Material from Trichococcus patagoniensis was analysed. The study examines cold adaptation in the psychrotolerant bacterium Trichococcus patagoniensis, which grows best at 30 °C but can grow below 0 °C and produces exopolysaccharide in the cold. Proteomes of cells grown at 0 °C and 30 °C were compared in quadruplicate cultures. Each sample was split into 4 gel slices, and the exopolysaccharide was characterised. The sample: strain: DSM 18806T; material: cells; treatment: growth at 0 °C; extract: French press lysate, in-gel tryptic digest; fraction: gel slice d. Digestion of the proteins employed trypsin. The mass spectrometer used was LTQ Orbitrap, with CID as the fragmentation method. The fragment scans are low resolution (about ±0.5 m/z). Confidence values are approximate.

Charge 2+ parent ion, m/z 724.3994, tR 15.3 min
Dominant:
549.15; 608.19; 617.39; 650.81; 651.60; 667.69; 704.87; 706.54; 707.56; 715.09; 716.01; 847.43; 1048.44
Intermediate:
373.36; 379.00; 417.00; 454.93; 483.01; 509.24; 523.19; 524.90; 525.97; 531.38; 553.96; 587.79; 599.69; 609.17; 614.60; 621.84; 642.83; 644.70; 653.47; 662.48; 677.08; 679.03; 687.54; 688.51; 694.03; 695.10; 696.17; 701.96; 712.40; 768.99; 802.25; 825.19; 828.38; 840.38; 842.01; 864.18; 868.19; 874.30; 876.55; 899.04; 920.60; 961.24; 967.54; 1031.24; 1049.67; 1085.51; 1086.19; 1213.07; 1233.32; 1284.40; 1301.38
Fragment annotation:
524.90  y10(2+)
549.15  y5
617.39  y12(2+)
662.48  y6
667.69  y13(2+)
715.09  precursor-H2O(2+)
847.43  y8
961.24  y9
1048.44  y10
1233.32  y12
1284.40  b13-NH3
1301.38  b13
Best hit: ITGQSNQGITTTVK
Reliability: very strong, 99%
Monoisotopic mass: 1446.7678 Da; Share of listed intensity explained: 28%; Cleavages seen: 8 of 13; Neutral mass: 1446.784 Da; Residues whose order the peaks leave open: G3-Q4, Q7-G8, T10-V13